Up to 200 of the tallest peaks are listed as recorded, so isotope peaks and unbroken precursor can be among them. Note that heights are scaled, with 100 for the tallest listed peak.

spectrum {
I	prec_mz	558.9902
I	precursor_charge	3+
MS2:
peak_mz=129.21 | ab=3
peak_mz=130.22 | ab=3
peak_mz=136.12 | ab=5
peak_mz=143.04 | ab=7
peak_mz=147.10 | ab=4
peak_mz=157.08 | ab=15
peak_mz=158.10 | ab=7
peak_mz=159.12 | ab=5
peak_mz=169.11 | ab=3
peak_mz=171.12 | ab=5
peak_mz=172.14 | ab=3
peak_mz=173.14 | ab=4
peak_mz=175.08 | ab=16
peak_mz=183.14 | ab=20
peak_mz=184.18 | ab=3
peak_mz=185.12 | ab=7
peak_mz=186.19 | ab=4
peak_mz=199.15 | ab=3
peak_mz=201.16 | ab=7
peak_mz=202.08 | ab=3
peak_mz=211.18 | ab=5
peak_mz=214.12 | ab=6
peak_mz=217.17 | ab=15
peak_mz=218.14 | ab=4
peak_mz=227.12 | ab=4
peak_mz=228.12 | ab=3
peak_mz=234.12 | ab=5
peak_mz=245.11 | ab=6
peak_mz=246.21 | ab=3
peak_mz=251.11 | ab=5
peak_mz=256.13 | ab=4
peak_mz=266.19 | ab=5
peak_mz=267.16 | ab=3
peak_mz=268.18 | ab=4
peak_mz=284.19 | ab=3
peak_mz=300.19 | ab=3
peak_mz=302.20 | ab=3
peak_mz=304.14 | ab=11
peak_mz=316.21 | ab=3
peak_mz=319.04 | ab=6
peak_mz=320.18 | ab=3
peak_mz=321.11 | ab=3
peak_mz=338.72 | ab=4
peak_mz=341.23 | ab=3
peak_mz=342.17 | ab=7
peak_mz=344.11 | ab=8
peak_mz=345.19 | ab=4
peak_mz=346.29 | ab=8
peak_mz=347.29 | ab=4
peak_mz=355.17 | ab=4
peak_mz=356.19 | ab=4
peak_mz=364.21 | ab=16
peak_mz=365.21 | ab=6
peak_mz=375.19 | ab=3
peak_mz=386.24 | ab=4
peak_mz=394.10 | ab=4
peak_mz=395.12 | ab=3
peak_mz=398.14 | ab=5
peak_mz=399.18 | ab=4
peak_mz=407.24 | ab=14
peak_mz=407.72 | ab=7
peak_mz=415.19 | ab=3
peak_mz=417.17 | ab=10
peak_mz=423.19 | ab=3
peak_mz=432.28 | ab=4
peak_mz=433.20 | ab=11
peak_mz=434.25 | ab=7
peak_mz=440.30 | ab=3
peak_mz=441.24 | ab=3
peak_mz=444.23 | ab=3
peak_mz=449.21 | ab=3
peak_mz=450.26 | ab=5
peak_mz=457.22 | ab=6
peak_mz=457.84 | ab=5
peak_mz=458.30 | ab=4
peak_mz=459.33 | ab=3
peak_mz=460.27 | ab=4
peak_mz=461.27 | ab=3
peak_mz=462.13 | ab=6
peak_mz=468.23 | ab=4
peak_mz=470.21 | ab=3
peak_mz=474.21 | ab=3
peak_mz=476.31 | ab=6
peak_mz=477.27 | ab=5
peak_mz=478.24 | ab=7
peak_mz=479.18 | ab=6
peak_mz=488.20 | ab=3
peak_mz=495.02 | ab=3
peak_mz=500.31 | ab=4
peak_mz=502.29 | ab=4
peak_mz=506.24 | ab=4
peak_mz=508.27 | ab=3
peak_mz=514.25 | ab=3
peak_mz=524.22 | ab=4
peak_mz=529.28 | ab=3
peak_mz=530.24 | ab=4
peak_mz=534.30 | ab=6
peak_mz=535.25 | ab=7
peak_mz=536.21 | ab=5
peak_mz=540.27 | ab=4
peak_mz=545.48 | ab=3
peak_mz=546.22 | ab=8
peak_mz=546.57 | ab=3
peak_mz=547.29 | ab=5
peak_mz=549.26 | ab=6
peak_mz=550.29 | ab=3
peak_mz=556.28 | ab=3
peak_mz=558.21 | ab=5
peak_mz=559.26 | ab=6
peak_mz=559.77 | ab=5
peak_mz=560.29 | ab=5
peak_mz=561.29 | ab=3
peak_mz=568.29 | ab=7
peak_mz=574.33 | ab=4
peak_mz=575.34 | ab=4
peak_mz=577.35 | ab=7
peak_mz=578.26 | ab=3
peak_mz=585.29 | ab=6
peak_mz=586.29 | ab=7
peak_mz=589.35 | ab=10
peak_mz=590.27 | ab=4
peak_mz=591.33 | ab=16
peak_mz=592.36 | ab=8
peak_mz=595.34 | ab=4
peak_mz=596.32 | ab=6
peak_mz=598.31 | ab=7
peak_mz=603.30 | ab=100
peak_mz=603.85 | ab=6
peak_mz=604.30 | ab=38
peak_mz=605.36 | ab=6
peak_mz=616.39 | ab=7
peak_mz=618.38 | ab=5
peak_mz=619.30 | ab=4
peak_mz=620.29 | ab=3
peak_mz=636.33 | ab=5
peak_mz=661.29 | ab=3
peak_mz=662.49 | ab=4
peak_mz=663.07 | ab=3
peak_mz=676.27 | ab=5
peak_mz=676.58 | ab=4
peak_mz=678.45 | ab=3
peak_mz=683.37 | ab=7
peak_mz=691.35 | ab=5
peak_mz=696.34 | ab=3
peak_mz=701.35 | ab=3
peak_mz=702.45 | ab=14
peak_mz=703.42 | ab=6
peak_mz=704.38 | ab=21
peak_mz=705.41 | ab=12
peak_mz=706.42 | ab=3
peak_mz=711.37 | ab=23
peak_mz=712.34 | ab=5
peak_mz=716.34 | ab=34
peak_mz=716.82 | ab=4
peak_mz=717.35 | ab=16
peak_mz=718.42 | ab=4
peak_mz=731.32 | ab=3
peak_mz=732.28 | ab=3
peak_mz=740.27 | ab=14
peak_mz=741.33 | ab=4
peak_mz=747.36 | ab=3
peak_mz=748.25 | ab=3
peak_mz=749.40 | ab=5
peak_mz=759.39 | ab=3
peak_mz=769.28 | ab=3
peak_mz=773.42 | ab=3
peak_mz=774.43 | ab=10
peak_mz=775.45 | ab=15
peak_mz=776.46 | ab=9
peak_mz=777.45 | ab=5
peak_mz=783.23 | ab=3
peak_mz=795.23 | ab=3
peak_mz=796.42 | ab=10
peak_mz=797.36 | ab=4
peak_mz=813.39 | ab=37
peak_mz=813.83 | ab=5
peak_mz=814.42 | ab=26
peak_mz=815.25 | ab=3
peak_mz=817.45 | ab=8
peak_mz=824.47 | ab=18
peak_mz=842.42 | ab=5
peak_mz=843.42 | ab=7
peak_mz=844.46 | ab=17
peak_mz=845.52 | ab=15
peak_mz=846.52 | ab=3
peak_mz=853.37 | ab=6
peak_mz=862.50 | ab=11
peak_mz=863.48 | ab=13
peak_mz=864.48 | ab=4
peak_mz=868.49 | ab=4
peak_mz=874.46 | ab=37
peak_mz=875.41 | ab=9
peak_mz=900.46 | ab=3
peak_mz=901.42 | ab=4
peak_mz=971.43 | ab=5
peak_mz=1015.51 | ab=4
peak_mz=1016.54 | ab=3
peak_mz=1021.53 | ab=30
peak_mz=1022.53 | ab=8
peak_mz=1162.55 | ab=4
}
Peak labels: y5 (603.30) | y7 (813.39) | y6 (716.34) | b7 (704.38) | b9-18 (844.46) | b3 (364.21) | y1 (175.08) | b6 (591.33) | y3^2 (217.17) | y1-18 (157.08) | b8 (775.45) | y7^2 (407.24) | b7 iso1 (705.41) | b9 (862.50) | y2 (304.14) | y3 (433.20) | y7-17 (796.42) | b8 iso1 (776.46) | y4 (546.22) | b6 iso1 (592.36) | b3 iso1 (365.21) | b2 (227.12) | y7-17 iso1 (797.36) | y8 (900.46)
Call: ILHLGGLASPIGIEER
How sure: 99%
Not ruled out: n/a
Modifications: none; Elemental formula: C75H127N21O22; Monoisotopic mass: 1673.9465 Da; Cleavages seen: 12 of 15; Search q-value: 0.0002; Precursor neutral mass: 1673.949 Da

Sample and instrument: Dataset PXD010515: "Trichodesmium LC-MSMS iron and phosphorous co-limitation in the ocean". Sample origin: Trichodesmium erythraeum IMS101. Experimental condition: strain: IMS101. Proteins were proteolysed with trypsin. The measurements were made on Orbitrap Fusion. Fragment masses are of low resolution, good to about 0.5 m/z.